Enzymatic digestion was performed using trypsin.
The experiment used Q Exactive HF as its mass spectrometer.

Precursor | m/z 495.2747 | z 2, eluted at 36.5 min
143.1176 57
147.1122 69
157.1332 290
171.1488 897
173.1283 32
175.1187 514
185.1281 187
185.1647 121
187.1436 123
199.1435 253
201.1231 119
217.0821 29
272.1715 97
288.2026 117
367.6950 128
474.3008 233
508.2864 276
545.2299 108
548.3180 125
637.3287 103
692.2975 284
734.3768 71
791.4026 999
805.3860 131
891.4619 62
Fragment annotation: 171.1488 [a2] | 175.1187 [y1] | 199.1435 [b2] | 288.2026 [y2] | 367.6950 [y6^2+] | 508.2864 [y4] | 637.3287 [y5] | 734.3768 [y6] | 791.4026 [y7]
Rank 1: VVGPEGYLR (prob. 95%)
Calculated mass: 988.5342 Da
Precursor error: +0.7 ppm
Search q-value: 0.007
Neutral mass: 988.535 Da
Order not shown by the fragments: G6-Y7